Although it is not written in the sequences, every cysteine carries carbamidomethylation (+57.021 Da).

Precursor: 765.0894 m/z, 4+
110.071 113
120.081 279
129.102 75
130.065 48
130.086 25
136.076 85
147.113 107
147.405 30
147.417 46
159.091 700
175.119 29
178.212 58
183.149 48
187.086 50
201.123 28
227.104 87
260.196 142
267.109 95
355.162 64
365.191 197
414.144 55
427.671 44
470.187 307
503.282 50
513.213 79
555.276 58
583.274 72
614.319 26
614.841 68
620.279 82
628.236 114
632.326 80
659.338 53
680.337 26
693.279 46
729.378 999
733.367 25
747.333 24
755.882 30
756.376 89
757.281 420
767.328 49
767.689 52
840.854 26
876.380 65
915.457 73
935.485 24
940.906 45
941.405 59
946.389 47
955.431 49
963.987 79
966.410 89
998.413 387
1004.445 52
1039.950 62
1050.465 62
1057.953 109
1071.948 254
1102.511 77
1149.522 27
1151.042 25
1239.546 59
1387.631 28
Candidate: HEM[+15.9949]VDEPPVVCSHFAEDFWPEQDIK - 0.99
Modified residues: oxidation on M3; Elemental formula: C136H193N33O44S2; Matched intensity: 79%; Bonds covered: 19 of 24; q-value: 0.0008; Precursor neutral mass: 3056.328 Da
Fragment ions: y6 at 729.38 | imm(W) at 159.09 | b6 at 757.28 | b17^2 at 998.41 | internal-PEQD at 470.19 | imm(F) at 120.08 | b18^2 at 1071.95 | y6^2 at 365.19 | y2 at 260.20 | b5 at 628.24 | imm(H) at 110.07 | y1 at 147.11 | b2 at 267.11 | internal-EP at 227.10 | y5 at 632.33 | b4 at 513.21 | y18^2 at 1102.51 | y1-H2O at 129.10 | y7 at 915.46 | internal-PEQDI at 583.27 | b15^2 at 876.38 | internal-PEQ at 355.16 | b9 at 1050.47 | b16^2+i at 941.41 | b3 at 414.14 | y16^2 at 1004.45 | y19^3 at 767.69 | y4 at 503.28 | b13^2 at 767.33 | b6-CH4SO at 693.28 | b16^2 at 940.91 | b7^2 at 427.67 | b10 at 1149.52 | y5-H2O at 614.32 | b14^2 at 840.85 | y19^2 at 1151.04 | y1-NH3 at 130.09

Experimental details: Recorded for this sample: run type: standard; material: synthetic tryptic peptide pool. Instrument = Orbitrap Fusion ETD; fragmentation = HCD. The sample consists of synthetic peptides.